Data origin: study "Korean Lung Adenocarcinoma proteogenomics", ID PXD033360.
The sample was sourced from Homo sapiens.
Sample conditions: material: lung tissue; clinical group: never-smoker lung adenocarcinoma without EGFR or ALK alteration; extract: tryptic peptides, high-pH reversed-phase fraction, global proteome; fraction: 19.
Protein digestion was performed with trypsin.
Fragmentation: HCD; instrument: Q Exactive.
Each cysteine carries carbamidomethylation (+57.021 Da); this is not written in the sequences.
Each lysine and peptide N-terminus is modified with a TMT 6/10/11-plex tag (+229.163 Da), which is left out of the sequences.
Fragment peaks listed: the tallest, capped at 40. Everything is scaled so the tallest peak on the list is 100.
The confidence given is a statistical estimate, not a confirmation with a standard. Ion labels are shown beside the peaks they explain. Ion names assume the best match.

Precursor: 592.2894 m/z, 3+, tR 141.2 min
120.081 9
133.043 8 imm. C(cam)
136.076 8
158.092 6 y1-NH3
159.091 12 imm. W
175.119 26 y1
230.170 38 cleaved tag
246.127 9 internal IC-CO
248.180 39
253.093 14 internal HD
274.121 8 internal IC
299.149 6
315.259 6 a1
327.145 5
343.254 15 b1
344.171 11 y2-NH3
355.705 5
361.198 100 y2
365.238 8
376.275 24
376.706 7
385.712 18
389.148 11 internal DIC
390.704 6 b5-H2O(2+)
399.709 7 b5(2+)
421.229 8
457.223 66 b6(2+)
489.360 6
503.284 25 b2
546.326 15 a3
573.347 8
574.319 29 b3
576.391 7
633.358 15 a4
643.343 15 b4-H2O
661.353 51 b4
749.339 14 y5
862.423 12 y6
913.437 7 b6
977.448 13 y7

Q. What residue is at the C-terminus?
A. Arginine [R].

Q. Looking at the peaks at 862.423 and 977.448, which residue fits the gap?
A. Delta = 115.025; match: aspartate (D) (residue mass 115.027).

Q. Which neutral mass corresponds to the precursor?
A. 1773.846 Da, obtained as 3 × (m/z − 1.00728).

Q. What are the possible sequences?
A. LCASHDICIDWR
Match probability: 99%